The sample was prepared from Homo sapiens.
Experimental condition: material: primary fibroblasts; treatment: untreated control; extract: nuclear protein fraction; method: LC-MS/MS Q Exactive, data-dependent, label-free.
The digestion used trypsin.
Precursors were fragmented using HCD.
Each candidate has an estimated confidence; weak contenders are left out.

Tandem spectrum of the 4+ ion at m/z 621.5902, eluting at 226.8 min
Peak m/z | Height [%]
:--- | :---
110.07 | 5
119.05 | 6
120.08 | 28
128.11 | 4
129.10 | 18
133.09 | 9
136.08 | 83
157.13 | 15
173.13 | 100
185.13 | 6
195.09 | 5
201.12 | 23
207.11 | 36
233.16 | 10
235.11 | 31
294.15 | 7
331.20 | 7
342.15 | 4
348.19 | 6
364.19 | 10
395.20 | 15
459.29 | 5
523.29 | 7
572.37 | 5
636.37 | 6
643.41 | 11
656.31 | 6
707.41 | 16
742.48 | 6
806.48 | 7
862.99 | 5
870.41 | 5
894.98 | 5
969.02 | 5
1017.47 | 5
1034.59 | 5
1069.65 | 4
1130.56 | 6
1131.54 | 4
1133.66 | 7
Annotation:
- y_2, 294.15
- y_3, 395.20
- y_4, 523.29
- y_5, 636.37
- y_6, 707.41
- y_7, 806.48
- y_9, 1034.59
- y_10, 1133.66
- y_16²⁺, 894.98
- b_2, 201.12
- b_3, 364.19
- y_1-H2O, 129.10
- y_3-CH4SO, 331.20
- y_4-CH4SO, 459.29
- y_5-CH4SO, 572.37
- y_6-CH4SO, 643.41
- y_7-CH4SO, 742.48
- y_10-CH4SO, 1069.65
- y_16-CH4SO²⁺, 862.99
- a_2, 173.13
- internal AL-CO, 157.13
- internal AL, 185.13
- internal GH, 195.09
- internal YA-CO, 207.11
- internal YA, 235.11
- internal FGH, 342.15
- internal LYA, 348.19
- imm(H), 110.07
- imm(F), 120.08
- imm(Y), 136.08
Proposed peptides:
1. SLYALFSQFGHVVDIVALKTM(ox)K (prob. 0.99)
PTMs: oxidation on M21
Elemental formula: C116H183N27O31S
Error: +0.9 ppm
Source protein: U2 small nuclear ribonucleoprotein B'' (SNRPB2, P08579)
Protein positions: 26-47
Neutral mass: 2482.332 Da
Order taken from the database: S1-L2, A4-F6, S7-V12, D14-I15, M21-K22